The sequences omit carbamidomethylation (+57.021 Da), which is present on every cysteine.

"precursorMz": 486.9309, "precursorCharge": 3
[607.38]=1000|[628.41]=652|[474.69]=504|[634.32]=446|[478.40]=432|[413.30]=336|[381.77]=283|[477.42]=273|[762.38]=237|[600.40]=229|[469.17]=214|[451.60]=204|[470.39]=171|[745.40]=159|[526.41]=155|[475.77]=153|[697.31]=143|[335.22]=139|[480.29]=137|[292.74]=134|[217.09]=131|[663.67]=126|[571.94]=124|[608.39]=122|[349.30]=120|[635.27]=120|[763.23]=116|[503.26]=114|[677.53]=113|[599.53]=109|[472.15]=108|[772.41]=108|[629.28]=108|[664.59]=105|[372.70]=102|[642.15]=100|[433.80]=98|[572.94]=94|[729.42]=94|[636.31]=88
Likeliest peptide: KAGMVPLQMELGGK
P(correct): 90%
Runners-up: none found
Molecular formula: C63H111N17O18S2
Monoisotopic mass: 1457.7734 Da
Mass error: -1.8 ppm
Cleavages seen: 5 of 13
Residues the ladder does not order: K1-P6, E10-G12, G13-K14
Peak annotations:
  292.74 b6++
  349.30 b7++
  381.77 y7++
  413.30 b8++
  469.17 b5-H2O
  503.26 y5
  628.41 b12++
  634.32 y6
  635.27 y6 isotope
  697.31 b7
  762.38 y7
  763.23 y7 isotope

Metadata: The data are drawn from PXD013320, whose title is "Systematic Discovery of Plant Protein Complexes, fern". This one is from Ceratopteris richardii. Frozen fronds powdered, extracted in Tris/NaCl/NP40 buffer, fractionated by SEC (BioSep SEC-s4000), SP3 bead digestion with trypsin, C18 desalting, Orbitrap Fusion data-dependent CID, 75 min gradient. Sample conditions: run type: fraction series; material: frond extract; extract: native extract, size exclusion chromatography. Digestion of the proteins employed trypsin. The spectra were recorded on Orbitrap Fusion. The fragment scans are low resolution (about ±0.5 m/z).